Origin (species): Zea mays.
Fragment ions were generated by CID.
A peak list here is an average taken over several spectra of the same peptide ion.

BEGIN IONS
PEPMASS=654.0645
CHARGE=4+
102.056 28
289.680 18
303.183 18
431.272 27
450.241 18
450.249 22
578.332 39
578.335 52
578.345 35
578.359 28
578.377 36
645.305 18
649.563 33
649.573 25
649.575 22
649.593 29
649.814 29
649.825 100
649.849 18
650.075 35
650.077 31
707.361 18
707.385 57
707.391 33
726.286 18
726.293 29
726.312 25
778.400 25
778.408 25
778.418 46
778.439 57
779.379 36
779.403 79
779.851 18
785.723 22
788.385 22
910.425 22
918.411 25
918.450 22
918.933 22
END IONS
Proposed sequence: EEAEREIAEYRAQMEAEFQRK
Confidence: good
Could also be: none in contention
Modified residues: none | Formula: C110H173N33O39S | Calculated mass: 2612.2289 Da | Explained intensity: 38% | Cleavages seen: 6 of 20 | Order not fixed by the main ion series: A3-Q13, M14-E15, Q19-K21
Annotated peaks: y(5)+ at 707.385, y(6)+ at 778.418, b(13)-H2O++ at 779.379, y(4)+ at 578.345, parent-NH3++++ 13C at 650.075, parent-H2O++++ at 649.563, parent-NH3++++ at 649.814, a(1)+ at 102.056, y(3)+ at 431.272, b(15)++ at 918.411, b(6)-H2O+ at 726.312, y(19)+++ at 785.723, b(13)++ at 788.385, b(8)-H2O+ at 910.425, y(4)++ at 289.680, b(13)-NH3++ at 779.851